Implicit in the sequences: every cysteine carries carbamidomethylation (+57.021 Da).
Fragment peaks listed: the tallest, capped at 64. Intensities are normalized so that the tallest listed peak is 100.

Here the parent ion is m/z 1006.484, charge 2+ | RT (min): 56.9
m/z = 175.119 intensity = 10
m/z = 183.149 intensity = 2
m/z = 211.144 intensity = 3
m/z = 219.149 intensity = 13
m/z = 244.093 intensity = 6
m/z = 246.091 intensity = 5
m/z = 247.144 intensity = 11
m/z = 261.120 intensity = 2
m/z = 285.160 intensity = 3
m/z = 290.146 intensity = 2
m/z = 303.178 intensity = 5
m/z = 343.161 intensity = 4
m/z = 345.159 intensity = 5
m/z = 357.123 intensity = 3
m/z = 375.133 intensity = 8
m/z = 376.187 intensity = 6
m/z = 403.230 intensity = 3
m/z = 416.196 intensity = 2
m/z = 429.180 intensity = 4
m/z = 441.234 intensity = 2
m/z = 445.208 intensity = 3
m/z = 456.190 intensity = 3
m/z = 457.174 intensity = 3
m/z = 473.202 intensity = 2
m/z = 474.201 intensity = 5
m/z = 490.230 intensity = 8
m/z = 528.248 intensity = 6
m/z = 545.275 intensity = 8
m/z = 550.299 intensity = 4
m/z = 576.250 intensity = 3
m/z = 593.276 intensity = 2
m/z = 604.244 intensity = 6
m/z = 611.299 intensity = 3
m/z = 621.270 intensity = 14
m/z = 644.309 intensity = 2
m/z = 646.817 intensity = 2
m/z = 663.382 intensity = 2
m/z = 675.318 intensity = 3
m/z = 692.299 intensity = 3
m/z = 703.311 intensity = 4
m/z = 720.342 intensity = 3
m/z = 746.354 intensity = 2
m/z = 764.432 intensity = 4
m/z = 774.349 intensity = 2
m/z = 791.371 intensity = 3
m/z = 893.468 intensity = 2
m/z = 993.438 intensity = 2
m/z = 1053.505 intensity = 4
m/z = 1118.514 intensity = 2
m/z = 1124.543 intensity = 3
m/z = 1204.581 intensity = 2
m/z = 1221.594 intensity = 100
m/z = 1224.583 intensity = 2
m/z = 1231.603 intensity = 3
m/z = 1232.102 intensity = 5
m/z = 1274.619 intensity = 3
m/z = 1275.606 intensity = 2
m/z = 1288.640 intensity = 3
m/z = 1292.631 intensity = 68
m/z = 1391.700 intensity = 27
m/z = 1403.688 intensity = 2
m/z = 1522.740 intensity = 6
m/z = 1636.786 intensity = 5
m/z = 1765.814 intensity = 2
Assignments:
175.119  y1
290.146  y2
403.230  y3
550.299  y4
663.382  y5
764.432  y6
893.468  y7
1053.505  y8
1124.543  y9
1221.594  y10
611.299  y10^2+
1292.631  y11
646.817  y11^2+
1391.700  y12
1522.740  y13
1636.786  y14
1765.814  y15
247.144  b2
376.187  b3
490.230  b4
621.270  b5
720.342  b6
791.371  b7
1274.619  y11-H2O
1275.606  y11-NH3
473.202  b4-NH3
604.244  b5-NH3
703.311  b6-NH3
774.349  b7-NH3
219.149  a2
593.276  a5
244.093  internal EN
246.091  internal NM
343.161  internal VEN
345.159  internal NMV
357.123  internal ENM-H2O
375.133  internal ENM
416.196  internal NMVA
474.201  internal VENM
Candidate: FVENMVAPACETLFLDR (firm, 99%)
Formula: C89H138N22O27S2; Theoretical neutral mass: 2010.9543 Da; Bond coverage: 15 of 16; Source protein: Slr1818 protein (slr1818, P73706); Position in protein: 72-88; Species: Synechocystis sp.; Observed mass: 2010.953 Da; Order not shown by the fragments: F1-V2

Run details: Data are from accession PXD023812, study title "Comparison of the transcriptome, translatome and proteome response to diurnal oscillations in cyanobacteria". Source species: Synechocystis sp. PCC 6803 substr. GT-I. Sample details: strain: PCC 6803 substrain GT-I; material: cells; medium: BG-11; setting: turbidostat photobioreactor, artificial day-night light regime, 7% CO2. Proteolysis: trypsin. Data were collected with HCD fragmentation on Q Exactive HF.